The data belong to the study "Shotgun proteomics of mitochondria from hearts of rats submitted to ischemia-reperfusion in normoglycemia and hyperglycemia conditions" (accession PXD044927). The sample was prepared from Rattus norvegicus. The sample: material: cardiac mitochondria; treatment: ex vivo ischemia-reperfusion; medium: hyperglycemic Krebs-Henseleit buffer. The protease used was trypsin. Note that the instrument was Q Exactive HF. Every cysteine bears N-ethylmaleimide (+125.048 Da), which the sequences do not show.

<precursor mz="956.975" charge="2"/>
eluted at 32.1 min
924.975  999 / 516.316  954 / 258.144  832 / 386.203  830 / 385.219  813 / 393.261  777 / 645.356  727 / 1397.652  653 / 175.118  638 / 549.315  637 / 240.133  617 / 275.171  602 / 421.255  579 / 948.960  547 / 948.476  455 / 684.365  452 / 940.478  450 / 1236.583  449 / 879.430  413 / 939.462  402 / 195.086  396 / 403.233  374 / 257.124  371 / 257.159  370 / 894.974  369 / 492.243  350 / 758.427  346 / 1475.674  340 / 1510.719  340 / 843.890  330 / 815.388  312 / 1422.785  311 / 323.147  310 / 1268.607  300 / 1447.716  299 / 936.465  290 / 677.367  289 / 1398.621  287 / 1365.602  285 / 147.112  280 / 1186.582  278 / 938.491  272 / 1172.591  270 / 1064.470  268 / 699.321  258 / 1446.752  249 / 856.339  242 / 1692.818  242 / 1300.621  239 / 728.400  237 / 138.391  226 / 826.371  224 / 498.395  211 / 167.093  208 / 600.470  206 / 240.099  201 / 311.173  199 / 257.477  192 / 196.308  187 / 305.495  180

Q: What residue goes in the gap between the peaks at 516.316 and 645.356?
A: The spacing comes out at 129.040. That corresponds to glutamate (E), residue mass 129.043.

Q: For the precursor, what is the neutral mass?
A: 1911.935 Da, found by subtracting 1.00728 from the m/z and multiplying the difference by 2.

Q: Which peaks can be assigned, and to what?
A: y1 = 147.112; y2 = 275.171; y3 = 403.233; y4 = 516.316; y5 = 645.356; y10 = 1236.583; y13 2+ = 815.388; y14 2+ = 843.890; b4 = 421.255; b5 = 549.315; b6 = 677.367; b8 = 879.430; b11 = 1268.607; b12 = 1397.652; b12 2+ = 699.321; b13 = 1510.719; y2-H2O = 257.159; y2-NH3 = 258.144; y3-H2O = 385.219; y3-NH3 = 386.203; y12-NH3 = 1475.674; a4 = 393.261; precursor-CH4SO 2+ = 924.975; int GH-CO = 167.093; int GH = 195.086; int QQ = 257.124; int GHQ = 323.147

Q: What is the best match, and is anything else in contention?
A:
1) LLGHQQSDM[Oxidation]ELEIQQK [0.99]